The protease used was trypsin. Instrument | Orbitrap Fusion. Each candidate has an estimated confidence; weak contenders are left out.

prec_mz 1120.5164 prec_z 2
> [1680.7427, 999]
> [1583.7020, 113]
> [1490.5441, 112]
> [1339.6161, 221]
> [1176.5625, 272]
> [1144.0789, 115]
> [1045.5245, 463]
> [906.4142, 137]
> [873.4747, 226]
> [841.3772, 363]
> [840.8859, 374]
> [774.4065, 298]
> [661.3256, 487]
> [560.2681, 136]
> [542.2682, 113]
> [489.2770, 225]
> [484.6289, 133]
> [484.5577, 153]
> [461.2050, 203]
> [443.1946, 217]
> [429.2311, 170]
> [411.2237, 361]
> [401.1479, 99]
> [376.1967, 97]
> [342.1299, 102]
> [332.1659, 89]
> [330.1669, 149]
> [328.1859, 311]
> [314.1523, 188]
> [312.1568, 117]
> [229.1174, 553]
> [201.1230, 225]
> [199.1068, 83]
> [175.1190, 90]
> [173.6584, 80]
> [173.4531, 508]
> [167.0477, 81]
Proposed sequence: VEVTMPEDYMGDVIGDINSR - almost certain
Chemical formula: C94H150N24O35S2; Intensity explained: 78%; Measured neutral mass: 2239.018 Da
Peak annotations:
175.1190 y1+
201.1230 a2+
229.1174 b2+
312.1568 int(EVT-H2O)
314.1523 int(VTM-H2O)
328.1859 b3+
330.1669 int(EVT)
332.1659 int(VTM)
342.1299 int(PED)
376.1967 y3+
411.2237 b4-H2O+
429.2311 b4+
461.2050 int(EVTM)
489.2770 y4+
542.2682 b5-H2O+
560.2681 b5+
661.3256 y6+
774.4065 y7+
840.8859 y15++
873.4747 y8+
906.4142 y16++
1045.5245 y10+
1176.5625 y11+
1339.6161 y12+
1583.7020 y14+
1680.7427 y15+